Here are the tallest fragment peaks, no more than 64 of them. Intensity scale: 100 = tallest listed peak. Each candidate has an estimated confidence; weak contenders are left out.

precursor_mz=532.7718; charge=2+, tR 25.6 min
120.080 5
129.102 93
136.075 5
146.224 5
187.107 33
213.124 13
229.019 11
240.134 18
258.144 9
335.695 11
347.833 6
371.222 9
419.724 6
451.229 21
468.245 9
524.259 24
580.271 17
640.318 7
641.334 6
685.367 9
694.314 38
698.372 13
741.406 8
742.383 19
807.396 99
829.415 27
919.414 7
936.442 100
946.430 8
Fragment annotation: 451.23 = y3, 580.27 = y4, 694.31 = y5, 807.40 = y6, 936.44 = y7, 258.14 = b2, 919.41 = y7-NH3, 240.13 = b2-H2O, 468.25 = b4-NH3, 524.26 = parent-NH3++, 120.08 = imm. F
Top hit: KELNEFRE (prob. 0.99)
Modified residues: none; Formula: C46H73N13O16; Error: -0.7 ppm; Explained intensity: 55%; Bonds covered: 5 of 7; Protein match: Prefoldin subunit 2 (PFDN2, Q9UHV9); Location: 113-120; Taxon: Homo sapiens; Precursor neutral mass: 1063.529 Da; Residues whose order the peaks leave open: F6-E8

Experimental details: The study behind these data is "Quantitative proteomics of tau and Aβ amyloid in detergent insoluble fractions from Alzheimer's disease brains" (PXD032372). Organism(s): Homo sapiens. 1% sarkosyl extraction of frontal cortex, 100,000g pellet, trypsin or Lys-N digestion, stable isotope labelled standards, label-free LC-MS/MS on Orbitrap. Experimental condition: material: frontal cortex; clinical group: Alzheimer's disease. Digest: Lys-N. Peptides were fragmented with HCD and the spectra were recorded on Orbitrap Eclipse.